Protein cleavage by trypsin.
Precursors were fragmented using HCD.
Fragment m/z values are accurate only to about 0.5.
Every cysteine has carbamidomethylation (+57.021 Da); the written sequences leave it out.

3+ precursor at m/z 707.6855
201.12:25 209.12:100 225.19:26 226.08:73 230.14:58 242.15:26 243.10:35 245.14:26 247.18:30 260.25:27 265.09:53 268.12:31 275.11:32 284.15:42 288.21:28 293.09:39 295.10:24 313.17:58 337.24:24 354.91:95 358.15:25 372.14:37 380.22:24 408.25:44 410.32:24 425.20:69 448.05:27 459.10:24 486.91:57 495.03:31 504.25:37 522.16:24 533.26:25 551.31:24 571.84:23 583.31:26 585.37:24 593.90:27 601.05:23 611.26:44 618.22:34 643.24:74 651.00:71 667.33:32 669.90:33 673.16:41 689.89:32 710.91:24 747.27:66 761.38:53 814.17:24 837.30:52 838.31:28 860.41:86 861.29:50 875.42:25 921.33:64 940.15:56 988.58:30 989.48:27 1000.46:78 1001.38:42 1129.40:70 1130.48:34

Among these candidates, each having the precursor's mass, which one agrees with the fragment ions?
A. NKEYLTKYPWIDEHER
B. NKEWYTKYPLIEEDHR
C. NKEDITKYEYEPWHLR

Best fit: C
Number of matched b and y ions: 5 for A, 4 for B and 15 for C.

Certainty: very strong, 99%
Interpreted peaks:
- y7, 1000.46
- b10++, 643.24
- y8, 1129.40
- y3, 425.20
- y14++, 940.15
- y11++, 761.38
- y6, 837.30
- y4, 611.26
- y7 isotope, 1001.38
- b3, 372.14
- b2, 243.10
- y8 isotope, 1130.48
- y15+++, 669.90
- y6 isotope, 838.31
- y2, 288.21
- y13++, 875.42
- a4, 459.10
- y10++, 710.91